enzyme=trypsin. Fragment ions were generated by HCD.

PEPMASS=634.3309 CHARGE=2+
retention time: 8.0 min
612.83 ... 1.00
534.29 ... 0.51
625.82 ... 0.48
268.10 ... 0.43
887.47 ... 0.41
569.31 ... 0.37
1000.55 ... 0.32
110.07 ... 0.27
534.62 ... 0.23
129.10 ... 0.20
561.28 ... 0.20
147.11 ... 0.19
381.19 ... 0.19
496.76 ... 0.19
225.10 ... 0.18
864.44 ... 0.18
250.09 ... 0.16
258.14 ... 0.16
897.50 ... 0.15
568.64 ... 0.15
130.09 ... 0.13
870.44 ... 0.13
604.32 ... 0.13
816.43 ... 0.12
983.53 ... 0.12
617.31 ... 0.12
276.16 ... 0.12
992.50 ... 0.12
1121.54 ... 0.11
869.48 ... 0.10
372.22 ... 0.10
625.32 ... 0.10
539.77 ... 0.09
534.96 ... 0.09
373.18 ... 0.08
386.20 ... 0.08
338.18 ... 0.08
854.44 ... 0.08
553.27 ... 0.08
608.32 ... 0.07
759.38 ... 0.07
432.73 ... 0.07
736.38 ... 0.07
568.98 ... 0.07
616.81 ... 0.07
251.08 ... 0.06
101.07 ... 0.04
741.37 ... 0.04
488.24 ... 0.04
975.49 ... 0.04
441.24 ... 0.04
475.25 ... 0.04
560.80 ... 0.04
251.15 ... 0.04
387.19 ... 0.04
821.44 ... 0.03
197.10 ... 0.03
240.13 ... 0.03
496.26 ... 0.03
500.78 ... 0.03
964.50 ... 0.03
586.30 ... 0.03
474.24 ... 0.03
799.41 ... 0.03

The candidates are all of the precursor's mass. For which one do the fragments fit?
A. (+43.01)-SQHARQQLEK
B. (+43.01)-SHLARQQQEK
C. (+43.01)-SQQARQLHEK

B
Count the b and y ions that match: 7 for A, 17 for B and 7 for C.

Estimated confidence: 99%
Identified fragments: 101.07 Q immonium, 110.07 H immonium, 129.10 y1-H2O, 130.09 y1-NH3, 147.11 y1, 250.09 b2-H2O, 251.15 int(HL), 258.14 y2-H2O, 268.10 b2, 276.16 y2, 381.19 b3, 386.20 y3-H2O, 387.19 y3-NH3, 432.73 b7++, 488.24 b8-NH3++, 496.76 b8++, 500.78 y8++, 560.80 y9-NH3++, 561.28 b9++, 569.31 y9++, 608.32 b5, 625.32 p-H2O++, 625.82 p-NH3++, 736.38 b6, 799.41 y6-NH3, 816.43 y6, 864.44 b7, 870.44 y7-NH3, 887.47 y7, 975.49 b8-NH3, 983.53 y8-NH3, 992.50 b8, 1000.55 y8, 1121.54 b9